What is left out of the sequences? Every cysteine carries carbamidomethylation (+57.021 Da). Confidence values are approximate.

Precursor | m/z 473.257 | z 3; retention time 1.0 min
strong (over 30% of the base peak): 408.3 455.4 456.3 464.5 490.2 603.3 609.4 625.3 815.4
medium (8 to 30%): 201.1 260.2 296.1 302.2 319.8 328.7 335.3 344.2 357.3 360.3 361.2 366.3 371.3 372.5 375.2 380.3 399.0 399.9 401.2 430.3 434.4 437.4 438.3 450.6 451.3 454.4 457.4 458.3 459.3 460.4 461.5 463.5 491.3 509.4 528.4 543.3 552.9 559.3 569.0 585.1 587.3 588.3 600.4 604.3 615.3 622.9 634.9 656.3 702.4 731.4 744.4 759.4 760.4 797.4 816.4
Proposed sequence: VTLSGTQGALDSLR
Probability correct: 0.99
PTMs: none; Elemental formula: C59H104N18O22; Calculated monoisotopic mass: 1416.7573 Da; Intensity explained: 44%; Cleavages seen: 9 of 13; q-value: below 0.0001
Annotated peaks: y3 at 375.2; y4 at 490.2; y5 at 603.3; y7 at 731.4; y7(2+) at 366.3; y10(2+) at 509.4; y11(2+) at 552.9; y12(2+) at 609.4; b2 at 201.1; b4 at 401.2; b6 at 559.3; b7(2+) at 344.2; b8 at 744.4; b9 at 815.4; b9(2+) at 408.3; b10(2+) at 464.5; y6-H2O at 656.3; b3-H2O at 296.1; y8(2+) or a5 at 430.3; y4 isotope at 491.3; y5 isotope at 604.3; b9 isotope at 816.4

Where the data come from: Digestion: trypsin. Instrument of acquisition: LTQ Orbitrap Velos. Fragment masses are of low resolution, good to about 0.5 m/z.